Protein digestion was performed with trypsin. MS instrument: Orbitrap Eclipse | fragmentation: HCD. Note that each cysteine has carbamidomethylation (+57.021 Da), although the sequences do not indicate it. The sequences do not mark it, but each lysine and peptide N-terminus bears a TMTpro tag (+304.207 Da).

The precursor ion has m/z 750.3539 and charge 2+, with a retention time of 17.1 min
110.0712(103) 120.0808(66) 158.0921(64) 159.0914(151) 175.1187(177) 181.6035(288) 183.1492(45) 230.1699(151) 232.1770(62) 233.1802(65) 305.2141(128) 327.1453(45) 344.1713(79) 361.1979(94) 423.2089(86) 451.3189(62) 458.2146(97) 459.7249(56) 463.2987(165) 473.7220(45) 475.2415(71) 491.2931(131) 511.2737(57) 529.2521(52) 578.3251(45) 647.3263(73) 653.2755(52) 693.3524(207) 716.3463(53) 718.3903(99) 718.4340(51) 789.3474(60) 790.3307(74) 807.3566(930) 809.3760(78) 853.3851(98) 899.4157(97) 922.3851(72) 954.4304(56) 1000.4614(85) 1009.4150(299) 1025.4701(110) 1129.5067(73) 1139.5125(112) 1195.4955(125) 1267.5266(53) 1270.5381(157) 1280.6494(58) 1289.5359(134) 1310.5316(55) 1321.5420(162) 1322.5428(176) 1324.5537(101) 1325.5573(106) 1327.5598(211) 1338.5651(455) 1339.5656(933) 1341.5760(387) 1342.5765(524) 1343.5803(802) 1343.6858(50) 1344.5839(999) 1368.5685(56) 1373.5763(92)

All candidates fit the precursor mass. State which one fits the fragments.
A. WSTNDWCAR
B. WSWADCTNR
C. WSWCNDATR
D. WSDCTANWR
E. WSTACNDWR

Result: D, WSDCTANWR.

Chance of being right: 99%
Peak labels: 158.0921 y1-NH3, 159.0914 immonium W, 175.1187 y1, 305.2141 whole tag, 344.1713 y2-NH3, 361.1979 y2, 458.2146 y3-NH3, 463.2987 a1, 475.2415 y3, 491.2931 b1, 529.2521 y4-NH3, 578.3251 b2, 647.3263 y5, 693.3524 b3, 789.3474 y6-H2O, 790.3307 y6-NH3, 807.3566 y6, 853.3851 b4, 922.3851 y7, 954.4304 b5, 1009.4150 y8, 1025.4701 b6, 1139.5125 b7